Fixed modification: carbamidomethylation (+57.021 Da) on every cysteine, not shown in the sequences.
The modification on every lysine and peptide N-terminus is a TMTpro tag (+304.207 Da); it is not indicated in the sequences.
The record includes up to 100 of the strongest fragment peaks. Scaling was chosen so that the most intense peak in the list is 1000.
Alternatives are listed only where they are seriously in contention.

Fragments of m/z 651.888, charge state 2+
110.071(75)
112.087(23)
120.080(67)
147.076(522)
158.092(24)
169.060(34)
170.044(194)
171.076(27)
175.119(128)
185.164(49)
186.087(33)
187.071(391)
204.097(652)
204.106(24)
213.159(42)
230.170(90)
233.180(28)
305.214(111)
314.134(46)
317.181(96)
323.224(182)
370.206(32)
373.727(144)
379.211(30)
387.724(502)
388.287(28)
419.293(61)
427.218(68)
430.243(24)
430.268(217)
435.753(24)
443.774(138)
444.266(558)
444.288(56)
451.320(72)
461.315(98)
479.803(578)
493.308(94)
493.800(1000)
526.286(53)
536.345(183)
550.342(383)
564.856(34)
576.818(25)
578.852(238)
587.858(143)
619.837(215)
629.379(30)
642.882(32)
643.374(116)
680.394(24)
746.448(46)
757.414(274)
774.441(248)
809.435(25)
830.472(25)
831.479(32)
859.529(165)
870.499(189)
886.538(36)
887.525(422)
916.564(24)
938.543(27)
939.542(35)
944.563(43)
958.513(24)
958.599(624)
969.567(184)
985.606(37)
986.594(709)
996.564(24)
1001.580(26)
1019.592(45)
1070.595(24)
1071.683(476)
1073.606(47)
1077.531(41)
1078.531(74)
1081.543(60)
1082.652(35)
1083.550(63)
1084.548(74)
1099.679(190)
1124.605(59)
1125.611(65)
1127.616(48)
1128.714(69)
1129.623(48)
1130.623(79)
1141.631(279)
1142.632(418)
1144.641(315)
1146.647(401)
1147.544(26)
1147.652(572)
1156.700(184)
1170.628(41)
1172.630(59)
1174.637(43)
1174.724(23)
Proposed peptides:
  RPSEIVIGQ	0.99
Theoretical neutral mass: 1301.7628 Da
Share of listed intensity explained: 58%
Protein match: Histidine-rich glycoprotein (HRG, P04196)
Taxon: Homo sapiens
Neutral mass: 1301.761 Da
Termini: one end was not made by the enzyme
Stretches of unproven order: P2-E4
Peaks accounted for: {"immonium R-NH3": 112.09, "y1+": 147.08, "internal-IV-CO": 185.16, "y2-H2O+": 186.09, "y2-NH3+": 187.07, "y2+": 204.10, "internal-IV": 213.16, "whole tag": 305.21, "internal-PSE": 314.13, "y3+": 317.18, "b4-NH3++": 379.21, "b4++": 387.72, "internal-PSEI": 427.22, "b5-NH3++": 435.75, "b5++": 444.27, "b1+": 461.32, "b6++": 493.80, "internal-PSEIV": 526.29, "b7++": 550.34, "b8++": 578.85, "parent-H2O++": 642.88, "parent-NH3++": 643.37, "a4+": 746.45, "b4-NH3+": 757.41, "b4+": 774.44, "a5+": 859.53, "b5-NH3+": 870.50, "b5+": 887.53, "a6+": 958.60, "b6-NH3+": 969.57, "b6+": 986.59, "a7+": 1071.68, "b7-NH3+": 1082.65, "b7+": 1099.68, "b8+": 1156.70}

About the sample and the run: Material from Homo sapiens was analysed. The protease here was trypsin. Which instrument and fragmentation? Orbitrap Exploris 480 and HCD.